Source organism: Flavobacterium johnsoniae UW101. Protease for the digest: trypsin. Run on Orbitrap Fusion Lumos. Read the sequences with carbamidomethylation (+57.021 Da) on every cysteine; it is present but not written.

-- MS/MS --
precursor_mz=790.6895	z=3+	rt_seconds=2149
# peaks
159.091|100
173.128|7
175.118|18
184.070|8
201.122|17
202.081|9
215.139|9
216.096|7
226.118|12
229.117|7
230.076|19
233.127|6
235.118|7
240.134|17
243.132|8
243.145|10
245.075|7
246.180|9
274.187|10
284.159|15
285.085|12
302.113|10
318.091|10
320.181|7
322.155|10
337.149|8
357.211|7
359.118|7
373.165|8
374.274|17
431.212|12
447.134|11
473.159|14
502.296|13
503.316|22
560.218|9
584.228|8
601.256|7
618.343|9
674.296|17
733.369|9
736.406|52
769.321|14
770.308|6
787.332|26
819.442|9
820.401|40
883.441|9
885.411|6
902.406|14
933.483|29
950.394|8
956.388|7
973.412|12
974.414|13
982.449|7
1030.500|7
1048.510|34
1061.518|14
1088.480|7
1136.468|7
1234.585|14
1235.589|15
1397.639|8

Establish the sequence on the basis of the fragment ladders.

For precursor m/z 790.6895 and charge 3+: neutral mass 2369.047 Da.

The y ladder begins at 19.018 (water plus a proton) and is read from the C-terminus:
y2 246.180: +227.162 = a gap (could be K + V, in either order)
y3 374.274: +128.094 = K
y4 503.316: +129.042 = E
y5 618.343: +115.027 = D
y6 733.369: +115.026 = D
y7 820.401: +87.032 = S
y8 933.483: +113.082 = L/I
y9 1048.510: +115.027 = D
y10 1234.585: +186.075 = W
y11 1397.639: +163.054 = Y
MH+ - last y ion: 972.41 = a stretch that the mass alone does not identify

b ions, from the N-terminus, starting at a proton (1.007):
b2 230.076: +229.069 = a gap (could be D + N, in either order)
b3 359.118: +129.042 = E
b4 473.159: +114.041 = N
b5 601.256: +128.097 = K
b6 787.332: +186.076 = W
b7 973.412: +186.080 = W
b8 1136.468: +163.056 = Y

That gives [gap 229.069]ENKWWYWDLSDDEK[gap 227.162]; these steps do not settle the rest. Each L may be isoleucine.

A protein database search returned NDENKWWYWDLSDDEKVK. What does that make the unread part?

229.069: ND, 229.070 by calculation
227.162: VK, 227.163 by calculation
Total: 2369.060 Da calculated, 2369.047 Da from the precursor.

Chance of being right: 99%
Marked peaks: 159.09: immonium W | 820.40: y7 | 1048.51: y9 | 933.48: y8 | 787.33: b6 | 503.32: y4 | 230.08: b2 | 201.12: LS internal | 374.27: y3 | 1235.59: y10 M+1 | 473.16: b4 | 1234.59: y10 | 769.32: b6-H2O | 974.41: b7 M+1 | 973.41: b7 | 447.13: SDDE internal | 302.11: WD internal | 318.09: SDD internal | 243.15: NK internal | 618.34: y5 | 246.18: y2 | 733.37: y6 | 202.08: a2 | 373.17: WW internal | 1397.64: y11 | 584.23: b5-NH3 | 357.21: EKV internal | 229.12: DL internal | 1136.47: b8 | 359.12: b3 | 956.39: b7-NH3 | 245.08: DE internal | 601.26: b5 | 173.13: LS-CO internal | 1030.50: y9-H2O | 770.31: b6-NH3 | 885.41: y13²⁺